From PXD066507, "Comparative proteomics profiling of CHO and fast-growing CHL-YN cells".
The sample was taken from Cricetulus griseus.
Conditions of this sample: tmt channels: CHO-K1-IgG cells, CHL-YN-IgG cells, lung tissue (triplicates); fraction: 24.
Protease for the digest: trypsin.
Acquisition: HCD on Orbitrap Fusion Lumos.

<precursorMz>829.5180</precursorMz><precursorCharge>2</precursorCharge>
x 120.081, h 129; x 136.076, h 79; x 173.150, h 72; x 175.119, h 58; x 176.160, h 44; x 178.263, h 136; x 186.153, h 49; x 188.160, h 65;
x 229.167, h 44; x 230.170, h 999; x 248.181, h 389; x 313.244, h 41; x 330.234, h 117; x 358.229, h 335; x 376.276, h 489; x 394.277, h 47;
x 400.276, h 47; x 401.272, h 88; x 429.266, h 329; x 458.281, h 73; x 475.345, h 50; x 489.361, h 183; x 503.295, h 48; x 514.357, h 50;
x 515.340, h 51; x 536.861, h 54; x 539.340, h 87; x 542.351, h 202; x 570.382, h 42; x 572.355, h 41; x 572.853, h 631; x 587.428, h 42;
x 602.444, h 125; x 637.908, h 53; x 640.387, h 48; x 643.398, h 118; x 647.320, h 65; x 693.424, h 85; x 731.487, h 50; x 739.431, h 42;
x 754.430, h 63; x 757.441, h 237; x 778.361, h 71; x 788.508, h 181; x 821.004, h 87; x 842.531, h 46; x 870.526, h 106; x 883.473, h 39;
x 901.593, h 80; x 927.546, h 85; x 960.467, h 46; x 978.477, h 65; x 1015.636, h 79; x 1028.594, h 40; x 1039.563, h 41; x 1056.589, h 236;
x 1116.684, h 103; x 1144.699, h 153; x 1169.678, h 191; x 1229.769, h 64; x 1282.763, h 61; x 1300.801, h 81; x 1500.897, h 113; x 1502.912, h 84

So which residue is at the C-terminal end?
That is lysine (K).

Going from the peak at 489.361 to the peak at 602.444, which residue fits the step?
Between the peaks lies a gap of 113.083, matching leucine or isoleucine (L/I), for which the residue mass is 113.084.

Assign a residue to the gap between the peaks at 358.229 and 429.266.
Taking the difference yields 71.037, in agreement with alanine (A), residue mass 71.037.

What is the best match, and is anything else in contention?
(+229.16)-QALTNLGEILK(+229.16)
Confidence in the match: very high, 99%

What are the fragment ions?
376.28 [y1], 489.36 [y2], 602.44 [y3], 731.49 [y4], 788.51 [y5], 901.59 [y6], 1015.64 [y7], 1116.68 [y8], 1229.77 [y9], 1300.80 [y10], 358.23 [b1], 429.27 [b2], 542.35 [b3], 643.40 [b4], 757.44 [b5], 870.53 [b6], 927.55 [b7], 1056.59 [b8], 1169.68 [b9], 1282.76 [b10], 739.43 [b5-18], 1039.56 [b8-17], 330.23 [a1], 401.27 [a2], 514.36 [a3], 842.53 [a6], 1028.59 [a8], 821.00 [parent-17(2+)], 230.17 [whole tag]

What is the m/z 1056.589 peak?
m/z 1056.589 corresponds to b8, i.e. the first 8 residues (QALTNLGE), charge 1+.

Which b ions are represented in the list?
b1, b2, b3, b4, b5, b6, b7, b8, b9 and b10.

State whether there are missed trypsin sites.
No site was missed.

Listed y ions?
y1, y2, y3, y4, y5, y6, y7, y8, y9 and y10.